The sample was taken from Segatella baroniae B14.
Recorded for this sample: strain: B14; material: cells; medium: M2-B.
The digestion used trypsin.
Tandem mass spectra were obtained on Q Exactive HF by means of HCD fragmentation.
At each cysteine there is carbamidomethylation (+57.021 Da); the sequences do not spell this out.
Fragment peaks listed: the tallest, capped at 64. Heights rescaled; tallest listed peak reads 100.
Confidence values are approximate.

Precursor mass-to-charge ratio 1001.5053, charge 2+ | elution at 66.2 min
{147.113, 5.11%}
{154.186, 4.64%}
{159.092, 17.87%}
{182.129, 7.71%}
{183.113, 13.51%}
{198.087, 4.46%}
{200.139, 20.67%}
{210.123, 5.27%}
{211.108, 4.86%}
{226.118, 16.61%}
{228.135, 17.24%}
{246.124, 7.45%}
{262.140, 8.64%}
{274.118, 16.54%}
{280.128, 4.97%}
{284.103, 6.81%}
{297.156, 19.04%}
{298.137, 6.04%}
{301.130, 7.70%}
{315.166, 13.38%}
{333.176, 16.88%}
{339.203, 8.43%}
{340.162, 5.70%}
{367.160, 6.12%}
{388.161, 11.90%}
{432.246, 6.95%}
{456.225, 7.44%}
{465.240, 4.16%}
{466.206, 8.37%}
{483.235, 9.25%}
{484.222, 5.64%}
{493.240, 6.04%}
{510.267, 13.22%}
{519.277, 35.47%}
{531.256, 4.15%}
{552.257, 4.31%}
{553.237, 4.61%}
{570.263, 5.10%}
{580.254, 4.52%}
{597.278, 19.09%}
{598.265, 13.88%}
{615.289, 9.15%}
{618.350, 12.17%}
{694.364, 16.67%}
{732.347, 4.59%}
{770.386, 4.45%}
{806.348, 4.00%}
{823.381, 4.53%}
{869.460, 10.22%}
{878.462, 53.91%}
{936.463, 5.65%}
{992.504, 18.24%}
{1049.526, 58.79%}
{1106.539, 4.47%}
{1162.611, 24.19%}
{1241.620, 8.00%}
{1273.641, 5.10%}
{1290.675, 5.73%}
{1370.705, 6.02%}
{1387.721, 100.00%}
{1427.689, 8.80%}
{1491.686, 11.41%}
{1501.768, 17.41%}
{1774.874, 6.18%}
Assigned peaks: 147.113 = y1+ +K; 262.140 = y2+ +D; 333.176 = y3+ +A; 432.246 = y4+ +V; 519.277 = y5+ +S; 618.350 = y6+ +V; 878.462 = y8+ +PY; 992.504 = y9+ +N; 1049.526 = y10+ +G; 1162.611 = y11+ +I; 1290.675 = y12+ +Q; 1387.721 = y13+ +P; 694.364 = y13++; 1501.768 = y14+ +N; 1774.874 = y16+ +SW; 228.135 = b2+ +QV; 315.166 = b3+ +S; 615.289 = b5+ +WN; 1273.641 = y12-NH3+; 1370.705 = y13-NH3+; 210.123 = b2-H2O+; 211.108 = b2-NH3+; 297.156 = b3-H2O+; 298.137 = b3-NH3+; 483.235 = b4-H2O+; 484.222 = b4-NH3+; 597.278 = b5-H2O+; 598.265 = b5-NH3+; 823.381 = b7-NH3+; 936.463 = b8-NH3+; 1106.539 = b10-H2O+; 200.139 = a2+; 226.118 = int(PQ); 246.124 = int(SW-CO); 274.118 = int(SW); 301.130 = int(WN); 339.203 = int(PQI); 340.162 = int(NPQ); 388.161 = int(SWN); 510.267 = int(PQIGN); 159.092 = imm W
What it could be:
#1 QVSWNPQIGNPYVSVADK (confidence 0.99)
Modified residues: none | Elemental formula: C90H136N24O28 | Precursor mass error: +0.2 ppm | Explained intensity: 82% | From protein: Uridine phosphorylase (udp, D8DYI9) | Location: 165-182 | Organism: Segatella baroniae | Order not shown by the fragments: Q1-V2, P11-Y12